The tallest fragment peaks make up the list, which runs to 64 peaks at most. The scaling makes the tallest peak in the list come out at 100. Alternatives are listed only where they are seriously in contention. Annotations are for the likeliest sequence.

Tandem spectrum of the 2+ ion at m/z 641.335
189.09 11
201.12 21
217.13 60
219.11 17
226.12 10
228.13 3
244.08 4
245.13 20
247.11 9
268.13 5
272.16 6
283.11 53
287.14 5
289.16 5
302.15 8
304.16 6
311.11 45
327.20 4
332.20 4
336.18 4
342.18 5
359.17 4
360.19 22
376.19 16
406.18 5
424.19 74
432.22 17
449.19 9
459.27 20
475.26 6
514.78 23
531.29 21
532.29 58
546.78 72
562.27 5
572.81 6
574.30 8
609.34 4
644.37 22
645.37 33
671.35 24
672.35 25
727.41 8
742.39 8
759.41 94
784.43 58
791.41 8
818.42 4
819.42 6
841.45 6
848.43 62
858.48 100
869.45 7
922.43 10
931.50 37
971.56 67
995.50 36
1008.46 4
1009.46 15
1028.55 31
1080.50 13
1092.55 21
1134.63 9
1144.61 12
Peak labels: internal NL at 228.13, b2-CH4SO at 247.11, a2 at 283.11, y3 at 289.16, b2 at 311.11, internal LVN at 327.20, y4-NH3 at 359.17, b3-CH4SO at 360.19, y4 at 376.19, b3-H2O at 406.18, b3 at 424.19, y5 at 475.26, y6 at 532.29, p-CH4SO^2 at 609.34, y7 at 645.37, y8-NH3 at 742.39, y8 at 759.41, y9-NH3 at 841.45, y9 at 858.48, y10 at 971.56, y11 at 1134.63
Interpretation: M(ox)YLVNLGVSGGR, probability 99%
Modified residues: oxidation on M1; Explained intensity: 45%; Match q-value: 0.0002; From protein: Peptidoglycan-associated lipoprotein (pal, Q8KEP8); Residues: 127-138; Organism: Chlorobaculum tepidum; Precursor neutral mass: 1280.655 Da; Residues whose order the peaks leave open: G10-R12
Probably mixed in: STPFGM(ox)LVQER, 2+, precursor 640.82. Ions: b2 at 189.09, y2 at 304.16, y3 at 432.22, y4 at 531.29, y5 at 644.37, y6 at 791.41, y7 at 848.43, y8 at 995.50, y9 at 1092.55

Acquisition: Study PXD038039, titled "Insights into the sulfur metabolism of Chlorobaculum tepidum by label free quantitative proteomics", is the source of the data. Species: Chlorobaculum tepidum TLS. Sample conditions: material: extracellular sulfur globules; time: 40 hours post incubation. The digesting enzyme was trypsin. For these spectra the fragmentation method was HCD.